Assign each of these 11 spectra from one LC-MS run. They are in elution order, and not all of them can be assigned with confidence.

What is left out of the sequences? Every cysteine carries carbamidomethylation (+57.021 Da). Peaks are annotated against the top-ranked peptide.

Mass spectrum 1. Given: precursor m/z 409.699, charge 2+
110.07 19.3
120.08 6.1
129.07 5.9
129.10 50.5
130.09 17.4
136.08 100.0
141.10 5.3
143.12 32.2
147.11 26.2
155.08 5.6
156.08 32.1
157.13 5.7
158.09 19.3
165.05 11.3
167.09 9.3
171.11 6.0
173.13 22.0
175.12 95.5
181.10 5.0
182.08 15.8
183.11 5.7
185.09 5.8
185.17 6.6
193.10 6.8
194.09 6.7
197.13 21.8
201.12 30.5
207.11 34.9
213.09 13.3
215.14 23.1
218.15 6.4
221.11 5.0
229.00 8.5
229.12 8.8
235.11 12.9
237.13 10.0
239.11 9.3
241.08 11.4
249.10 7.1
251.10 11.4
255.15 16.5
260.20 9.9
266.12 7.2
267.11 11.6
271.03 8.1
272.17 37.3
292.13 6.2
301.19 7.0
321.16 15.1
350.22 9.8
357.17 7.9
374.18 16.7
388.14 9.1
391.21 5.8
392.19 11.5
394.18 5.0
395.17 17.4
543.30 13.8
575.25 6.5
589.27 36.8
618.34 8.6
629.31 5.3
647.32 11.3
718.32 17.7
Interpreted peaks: y(1) (175.12), y(2) (272.17), y(5) (589.27), y(6) (718.32), b(2) (229.12), y(1)-NH3 (158.09), y(2)-NH3 (255.15), a(2) (201.12)
Interpretation: VEGMEPR selected as M+1
Assignment confidence: strong
Intensity explained: 25%

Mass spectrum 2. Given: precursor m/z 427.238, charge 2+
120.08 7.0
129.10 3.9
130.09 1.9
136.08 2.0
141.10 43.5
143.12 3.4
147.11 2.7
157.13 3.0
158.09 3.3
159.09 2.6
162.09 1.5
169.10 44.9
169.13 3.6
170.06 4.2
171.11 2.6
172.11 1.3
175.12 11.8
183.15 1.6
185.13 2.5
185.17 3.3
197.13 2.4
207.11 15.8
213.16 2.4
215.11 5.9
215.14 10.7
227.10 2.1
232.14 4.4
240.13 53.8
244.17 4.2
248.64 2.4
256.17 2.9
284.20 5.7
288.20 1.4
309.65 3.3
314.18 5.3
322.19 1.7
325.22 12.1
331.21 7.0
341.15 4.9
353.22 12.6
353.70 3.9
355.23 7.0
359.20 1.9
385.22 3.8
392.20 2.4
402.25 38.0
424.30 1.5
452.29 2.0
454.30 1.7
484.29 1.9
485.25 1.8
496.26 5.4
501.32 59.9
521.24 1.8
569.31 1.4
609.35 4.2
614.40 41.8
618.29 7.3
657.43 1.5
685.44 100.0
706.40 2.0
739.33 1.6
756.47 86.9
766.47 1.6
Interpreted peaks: y(1) (175.12), y(3) (359.20), y(4) (496.26), y(4)(2+) (248.64), y(5) (609.35), y(6) (706.40), y(6)(2+) (353.70), y(1)-NH3 (158.09), immonium F (120.08)
Interpretation: FPLHSPR
Assignment confidence: moderate

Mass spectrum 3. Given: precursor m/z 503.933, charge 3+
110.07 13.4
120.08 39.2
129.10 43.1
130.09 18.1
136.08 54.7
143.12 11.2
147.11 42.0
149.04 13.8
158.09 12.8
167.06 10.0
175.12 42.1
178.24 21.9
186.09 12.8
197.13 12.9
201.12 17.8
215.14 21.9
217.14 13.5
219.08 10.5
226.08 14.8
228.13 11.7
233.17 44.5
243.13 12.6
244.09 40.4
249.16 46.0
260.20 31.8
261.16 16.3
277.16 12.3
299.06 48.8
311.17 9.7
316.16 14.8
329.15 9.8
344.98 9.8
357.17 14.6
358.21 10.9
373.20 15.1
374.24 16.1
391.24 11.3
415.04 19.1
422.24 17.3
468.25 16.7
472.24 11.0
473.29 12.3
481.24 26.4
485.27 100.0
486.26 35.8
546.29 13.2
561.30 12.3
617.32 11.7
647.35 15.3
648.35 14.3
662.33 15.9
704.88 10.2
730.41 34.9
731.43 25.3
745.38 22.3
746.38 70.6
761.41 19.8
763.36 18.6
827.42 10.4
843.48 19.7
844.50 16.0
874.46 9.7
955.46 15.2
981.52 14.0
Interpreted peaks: y(1) (175.12), y(8) (955.46), y(1)-NH3 (158.09), immonium H (110.07)
Interpretation: AANALIENDATHLR selected as M+1
Assignment confidence: very weak

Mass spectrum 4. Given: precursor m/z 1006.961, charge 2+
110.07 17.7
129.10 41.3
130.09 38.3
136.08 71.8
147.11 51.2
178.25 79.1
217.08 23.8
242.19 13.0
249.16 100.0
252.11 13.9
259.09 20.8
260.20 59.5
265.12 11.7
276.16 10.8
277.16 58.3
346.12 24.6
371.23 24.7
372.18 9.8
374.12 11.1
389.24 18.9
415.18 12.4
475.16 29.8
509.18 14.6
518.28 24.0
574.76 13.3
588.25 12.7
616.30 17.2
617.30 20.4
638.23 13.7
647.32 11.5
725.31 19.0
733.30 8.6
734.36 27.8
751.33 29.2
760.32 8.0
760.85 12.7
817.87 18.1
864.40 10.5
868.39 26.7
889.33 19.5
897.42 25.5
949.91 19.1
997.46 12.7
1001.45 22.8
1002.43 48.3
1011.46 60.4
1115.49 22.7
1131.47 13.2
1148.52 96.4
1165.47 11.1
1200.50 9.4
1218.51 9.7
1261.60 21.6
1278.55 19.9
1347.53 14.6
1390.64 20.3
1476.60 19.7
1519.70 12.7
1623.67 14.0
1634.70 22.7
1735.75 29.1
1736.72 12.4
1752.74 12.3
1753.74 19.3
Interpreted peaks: y(1) (147.11), y(2) (260.20), y(3) (389.24), y(4) (518.28), y(5) (647.32), y(6) (734.36), y(7) (897.42), y(8) (1011.46), y(9) (1148.52), y(9)(2+) (574.76), y(10) (1261.60), y(11) (1390.64), y(12) (1519.70), y(13) (1634.70), y(13)(2+) (817.87), y(14) (1735.75), y(14)(2+) (868.39), y(15)(2+) (949.91), b(2) (277.16), b(6) (751.33), b(7) (864.40), b(8) (1001.45), b(9) (1115.49), b(10) (1278.55), b(13) (1623.67), b(14) (1752.74), y(1)-H2O (129.10), y(1)-NH3 (130.09), y(2)-H2O (242.19), y(3)-H2O (371.23), b(6)-H2O (733.30), b(12)-H2O (1476.60), a(2) (249.16), precursor-H2O(2+) (997.46), internal TD (217.08), internal HN (252.11), internal EE (259.09), internal YT (265.12), internal TDE (346.12), internal EEL (372.18), internal DEE (374.12), internal TDEE (475.16), internal YTDE (509.18), immonium H (110.07), immonium Y (136.08), b(14) isotope (1753.74)
Interpretation: IYTDEELHNYSEEELK selected as M+1
Assignment confidence: very strong
Intensity explained: 79%

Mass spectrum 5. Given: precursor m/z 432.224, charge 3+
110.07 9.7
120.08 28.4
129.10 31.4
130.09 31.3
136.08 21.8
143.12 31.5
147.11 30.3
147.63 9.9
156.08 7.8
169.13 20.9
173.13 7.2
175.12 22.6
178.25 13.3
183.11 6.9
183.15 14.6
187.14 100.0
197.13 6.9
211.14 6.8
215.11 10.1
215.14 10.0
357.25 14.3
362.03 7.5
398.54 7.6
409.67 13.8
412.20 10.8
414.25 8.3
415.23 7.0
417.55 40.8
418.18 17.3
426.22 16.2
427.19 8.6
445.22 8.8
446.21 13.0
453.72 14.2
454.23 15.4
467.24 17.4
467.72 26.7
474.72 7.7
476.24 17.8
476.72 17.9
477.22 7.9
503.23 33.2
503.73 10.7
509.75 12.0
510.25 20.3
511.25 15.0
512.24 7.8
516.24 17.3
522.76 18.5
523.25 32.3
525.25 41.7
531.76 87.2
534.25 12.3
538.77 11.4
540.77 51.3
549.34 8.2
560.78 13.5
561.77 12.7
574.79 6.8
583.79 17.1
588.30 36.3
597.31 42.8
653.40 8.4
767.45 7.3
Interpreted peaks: none
Interpretation: no confident match

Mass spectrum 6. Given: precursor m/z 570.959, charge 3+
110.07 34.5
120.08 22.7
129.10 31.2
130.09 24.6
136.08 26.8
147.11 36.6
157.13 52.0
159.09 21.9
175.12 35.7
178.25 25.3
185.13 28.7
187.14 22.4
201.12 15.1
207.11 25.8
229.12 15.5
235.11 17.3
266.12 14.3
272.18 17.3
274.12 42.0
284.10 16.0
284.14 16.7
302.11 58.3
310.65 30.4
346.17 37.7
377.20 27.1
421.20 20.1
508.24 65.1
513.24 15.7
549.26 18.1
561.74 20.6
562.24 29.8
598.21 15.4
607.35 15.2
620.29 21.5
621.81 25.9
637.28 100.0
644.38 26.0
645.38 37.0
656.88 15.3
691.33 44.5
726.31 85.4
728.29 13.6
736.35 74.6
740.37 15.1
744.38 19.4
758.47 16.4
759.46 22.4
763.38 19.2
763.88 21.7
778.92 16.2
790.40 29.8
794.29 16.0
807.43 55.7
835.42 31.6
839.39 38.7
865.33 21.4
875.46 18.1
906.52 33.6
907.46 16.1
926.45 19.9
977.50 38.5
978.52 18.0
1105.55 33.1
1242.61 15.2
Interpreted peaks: y(1) (175.12), y(3) (377.20), y(4) (508.24), y(5) (637.28), y(6) (736.35), y(7) (835.42), y(9) (977.50), y(10) (1105.55), y(11) (1242.61), y(11)(2+) (621.81), y(13)(2+) (763.38), b(2) (185.13), b(8) (875.46), a(2) (157.13), internal PWH (421.20), internal PWHQ (549.26), internal PWHQA (620.29), internal PWHQAA (691.33), immonium H (110.07), immonium W (159.09), y(13)(2+) isotope (763.88)
Interpretation: LAPWHQAAVVEMAMR selected as M+1
Assignment confidence: very strong
Intensity explained: 40%

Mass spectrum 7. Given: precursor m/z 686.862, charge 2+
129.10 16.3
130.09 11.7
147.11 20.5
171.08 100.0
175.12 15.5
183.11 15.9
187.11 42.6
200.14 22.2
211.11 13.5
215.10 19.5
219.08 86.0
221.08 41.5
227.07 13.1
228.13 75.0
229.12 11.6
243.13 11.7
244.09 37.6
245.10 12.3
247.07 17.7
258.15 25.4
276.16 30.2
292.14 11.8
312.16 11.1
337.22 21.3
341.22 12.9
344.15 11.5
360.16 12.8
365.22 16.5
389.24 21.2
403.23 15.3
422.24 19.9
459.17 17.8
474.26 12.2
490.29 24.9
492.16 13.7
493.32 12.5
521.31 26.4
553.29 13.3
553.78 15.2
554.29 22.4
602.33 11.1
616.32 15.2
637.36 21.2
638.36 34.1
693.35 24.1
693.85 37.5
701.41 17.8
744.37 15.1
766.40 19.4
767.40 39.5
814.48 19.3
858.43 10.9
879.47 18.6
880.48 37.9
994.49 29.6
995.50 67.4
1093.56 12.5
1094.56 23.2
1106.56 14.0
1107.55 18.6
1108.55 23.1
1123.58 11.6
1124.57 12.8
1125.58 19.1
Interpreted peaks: y(1) (147.11), y(4) (403.23), y(6) (602.33), y(8) (814.48), b(2) (215.10), b(3) (344.15), b(4) (459.17), y(1)-H2O (129.10), y(1)-NH3 (130.09), b(11)-H2O (1093.56), a(2) (187.11), b(11)-H2O isotope (1094.56)
Interpretation: DVEDVLVQAAANK selected as M+1
Assignment confidence: strong
Intensity explained: 15%

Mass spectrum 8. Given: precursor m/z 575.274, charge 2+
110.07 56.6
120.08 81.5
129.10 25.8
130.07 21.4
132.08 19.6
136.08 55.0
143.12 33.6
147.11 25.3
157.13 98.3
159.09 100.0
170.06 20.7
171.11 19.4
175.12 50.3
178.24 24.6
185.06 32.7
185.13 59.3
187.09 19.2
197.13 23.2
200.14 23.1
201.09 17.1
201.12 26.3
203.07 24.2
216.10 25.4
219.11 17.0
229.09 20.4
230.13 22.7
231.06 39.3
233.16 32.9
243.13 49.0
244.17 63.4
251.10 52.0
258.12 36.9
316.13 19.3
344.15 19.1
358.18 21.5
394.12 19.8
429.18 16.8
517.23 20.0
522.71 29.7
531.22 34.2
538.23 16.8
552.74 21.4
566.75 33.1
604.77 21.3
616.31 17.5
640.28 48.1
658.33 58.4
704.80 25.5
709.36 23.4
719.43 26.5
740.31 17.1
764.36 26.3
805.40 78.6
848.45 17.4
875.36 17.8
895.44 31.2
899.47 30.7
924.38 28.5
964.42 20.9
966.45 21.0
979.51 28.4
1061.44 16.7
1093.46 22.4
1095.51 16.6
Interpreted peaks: y(1) (147.11), y(2) (244.17), y(5) (658.33), y(6) (805.40), b(2) (231.06), b(3) (344.15), y(1)-H2O (129.10), a(2) (203.07), immonium F (120.08), immonium W (159.09)
Interpretation: DDLFNNWPK selected as M+1
Assignment confidence: very strong
Intensity explained: 25%

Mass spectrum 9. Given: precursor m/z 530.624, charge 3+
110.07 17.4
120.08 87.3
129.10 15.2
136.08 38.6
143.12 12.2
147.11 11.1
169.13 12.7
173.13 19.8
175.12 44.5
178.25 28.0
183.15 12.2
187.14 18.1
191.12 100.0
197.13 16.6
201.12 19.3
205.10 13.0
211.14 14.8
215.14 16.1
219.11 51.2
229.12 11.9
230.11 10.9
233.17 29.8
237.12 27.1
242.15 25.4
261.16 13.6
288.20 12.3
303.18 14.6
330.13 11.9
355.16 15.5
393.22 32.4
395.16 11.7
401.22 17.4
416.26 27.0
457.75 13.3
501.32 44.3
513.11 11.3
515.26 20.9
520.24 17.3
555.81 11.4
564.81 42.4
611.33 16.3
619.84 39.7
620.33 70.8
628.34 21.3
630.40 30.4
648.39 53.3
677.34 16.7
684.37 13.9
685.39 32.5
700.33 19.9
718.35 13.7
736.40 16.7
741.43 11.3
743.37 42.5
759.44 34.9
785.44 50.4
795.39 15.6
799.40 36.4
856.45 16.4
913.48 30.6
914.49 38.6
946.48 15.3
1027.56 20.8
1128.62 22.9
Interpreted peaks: y(1) (175.12), y(5) (501.32), y(6) (648.39), y(7) (785.44), y(7)(2+) (393.22), y(8) (914.49), y(8)(2+) (457.75), y(9) (1027.56), y(10) (1128.62), y(10)(2+) (564.81), y(12)(2+) (685.39), b(2) (219.11), y(10)-H2O(2+) (555.81), y(11)-H2O(2+) (619.84), y(11)-NH3(2+) (620.33), a(2) (191.12), internal TL-CO (187.14), internal TL-H2O (197.13), internal FG (205.10), internal TL (215.14), internal QT (230.11), internal FI-CO (233.17), internal IQ (242.15), internal FI (261.16), immonium H (110.07), immonium F (120.08)
Interpretation: AFIQTLEHFGVVAR selected as M+2
Assignment confidence: moderate
Runners-up: AFIQ[+0.9840]TLEHFGVVAR selected as M+1 - very weak

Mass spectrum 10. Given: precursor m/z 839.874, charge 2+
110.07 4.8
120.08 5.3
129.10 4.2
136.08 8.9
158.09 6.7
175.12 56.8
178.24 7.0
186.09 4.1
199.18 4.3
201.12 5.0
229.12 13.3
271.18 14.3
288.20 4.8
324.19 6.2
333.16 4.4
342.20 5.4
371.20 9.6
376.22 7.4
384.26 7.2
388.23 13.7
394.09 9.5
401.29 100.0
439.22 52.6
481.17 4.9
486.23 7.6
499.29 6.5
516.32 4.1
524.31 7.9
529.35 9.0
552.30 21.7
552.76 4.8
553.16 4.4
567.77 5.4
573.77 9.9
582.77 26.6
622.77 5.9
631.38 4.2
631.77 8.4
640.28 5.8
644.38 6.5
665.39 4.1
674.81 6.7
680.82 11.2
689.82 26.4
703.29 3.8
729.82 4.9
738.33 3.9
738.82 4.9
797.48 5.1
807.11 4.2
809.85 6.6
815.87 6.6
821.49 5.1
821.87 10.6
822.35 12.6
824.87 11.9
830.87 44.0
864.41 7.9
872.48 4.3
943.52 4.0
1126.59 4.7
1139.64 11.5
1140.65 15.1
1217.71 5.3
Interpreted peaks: y(1) (175.12), y(3) (388.23), y(9) (1126.59), y(10)(2+) (640.28), y(11)(2+) (689.82), b(2) (186.09), b(5) (553.16), y(3)-NH3 (371.20), y(4)-NH3 (486.23), y(10)-NH3(2+) (631.77), y(11)-H2O(2+) (680.82), y(12)-H2O(2+) (738.33), y(12)-NH3(2+) (738.82), a(2) (158.09), precursor-H2O(2+) (830.87), immonium F (120.08), immonium Y (136.08)
Interpretation: NADVDLYISFDNVR, carrying a calcium ion in place of two protons (+37.947 Da) at an undetermined site
Assignment confidence: weak

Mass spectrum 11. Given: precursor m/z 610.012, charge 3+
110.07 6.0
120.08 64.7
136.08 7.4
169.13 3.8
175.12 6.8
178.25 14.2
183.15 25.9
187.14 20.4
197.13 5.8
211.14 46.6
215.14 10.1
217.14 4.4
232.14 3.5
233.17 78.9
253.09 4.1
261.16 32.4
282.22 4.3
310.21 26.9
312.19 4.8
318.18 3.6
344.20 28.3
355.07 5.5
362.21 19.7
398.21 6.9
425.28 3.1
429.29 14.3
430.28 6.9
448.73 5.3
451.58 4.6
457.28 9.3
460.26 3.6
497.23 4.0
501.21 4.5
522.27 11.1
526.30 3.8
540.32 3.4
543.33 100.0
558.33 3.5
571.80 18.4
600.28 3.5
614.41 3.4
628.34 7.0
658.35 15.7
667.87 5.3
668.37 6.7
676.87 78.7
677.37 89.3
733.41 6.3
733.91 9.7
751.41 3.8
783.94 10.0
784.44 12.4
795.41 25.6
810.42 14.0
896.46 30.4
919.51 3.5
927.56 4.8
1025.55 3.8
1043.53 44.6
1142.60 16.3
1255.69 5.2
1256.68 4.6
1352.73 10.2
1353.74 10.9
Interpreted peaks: y(1) (175.12), y(2) (232.14), y(5) (543.33), y(6) (658.35), y(7) (795.41), y(7)(2+) (398.21), y(8) (896.46), y(8)(2+) (448.73), y(9) (1043.53), y(9)(2+) (522.27), y(10) (1142.60), y(10)(2+) (571.80), y(11) (1255.69), y(11)(2+) (628.34), y(12) (1352.73), y(12)(2+) (676.87), y(13)(2+) (733.41), y(14)(2+) (783.94), b(2) (261.16), b(3) (362.21), y(5)-NH3 (526.30), y(12)-H2O(2+) (667.87), b(3)-H2O (344.20), b(4)-H2O (457.28), a(2) (233.17), internal LP-CO (183.15), internal LT-CO (187.14), internal LT-H2O (197.13), internal LP (211.14), internal LT (215.14), internal HD (253.09), internal PLV (310.21), internal TLP (312.19), internal LTLP (425.28), internal FTHD (501.21), internal PLVFT (558.33), immonium H (110.07), immonium F (120.08), y(12)-H2O(2+) isotope (668.37), y(12)(2+) isotope (677.37), y(13)(2+) isotope (733.91), y(14)(2+) isotope (784.44), y(12) isotope (1353.74)
Interpretation: FLTLPLVFTHDPLTGR selected as M+1
Assignment confidence: very strong
Intensity explained: 89%

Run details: The sample material stems from Moorella thermoacetica ATCC 39073. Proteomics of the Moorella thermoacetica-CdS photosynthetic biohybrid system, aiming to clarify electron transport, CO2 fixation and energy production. The sample: strain: ATCC 39073. Protein digestion was performed with trypsin. Spectra were acquired by HCD fragmentation; the instrument was Orbitrap Fusion Lumos.